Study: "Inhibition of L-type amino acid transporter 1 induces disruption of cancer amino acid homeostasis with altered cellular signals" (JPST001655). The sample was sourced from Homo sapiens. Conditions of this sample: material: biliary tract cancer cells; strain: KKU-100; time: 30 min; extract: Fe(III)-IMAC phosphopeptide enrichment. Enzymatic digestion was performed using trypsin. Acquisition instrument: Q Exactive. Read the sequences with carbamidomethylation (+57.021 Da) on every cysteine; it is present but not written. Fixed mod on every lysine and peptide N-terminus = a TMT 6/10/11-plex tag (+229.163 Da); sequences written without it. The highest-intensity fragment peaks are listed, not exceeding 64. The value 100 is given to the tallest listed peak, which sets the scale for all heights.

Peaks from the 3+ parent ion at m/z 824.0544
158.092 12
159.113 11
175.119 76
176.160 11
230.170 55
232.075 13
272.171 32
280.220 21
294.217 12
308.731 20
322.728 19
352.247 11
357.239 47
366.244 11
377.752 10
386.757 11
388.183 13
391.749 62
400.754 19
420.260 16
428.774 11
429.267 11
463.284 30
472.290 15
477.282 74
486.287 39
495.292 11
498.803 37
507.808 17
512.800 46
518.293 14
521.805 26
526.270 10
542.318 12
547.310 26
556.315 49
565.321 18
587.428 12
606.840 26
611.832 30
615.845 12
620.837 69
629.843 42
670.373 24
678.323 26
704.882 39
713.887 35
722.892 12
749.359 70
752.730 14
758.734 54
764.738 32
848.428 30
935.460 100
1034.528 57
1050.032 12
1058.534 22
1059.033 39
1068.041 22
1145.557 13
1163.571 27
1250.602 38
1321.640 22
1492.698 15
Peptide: KGS(+79.97)SGNAS(+79.97)EVSVACLTER (tentative); or KGS(+79.97)S(+79.97)GNASEVSVACLTER (doubtful); or KGSS(+79.97)GNAS(+79.97)EVSVACLTER (doubtful)
Localization is not certain.
Protein's organism: Homo sapiens; Precursor neutral mass: 2469.141 Da
Assignments (top candidate): 175.119 is y1+ | 518.293 is y4+ | 678.323 is y5+ | 749.359 is y6+ | 848.428 is y7+ | 935.460 is y8+ | 1034.528 is y9+ | 1163.571 is y10+ | 587.428 is b1+ | 294.217 is b1++ | 322.728 is b2++ | 158.092 is y1-NH3+ | 388.183 is y3-NH3+ | 1145.557 is y10-H2O+ | 357.239 is b3-H3PO4++ | 400.754 is b4-H3PO4++ | 429.267 is b5-H3PO4++ | 486.287 is b6-H3PO4++ | 526.270 is b6-H2O++ | 521.805 is b7-H3PO4++ | 230.170 is intact tag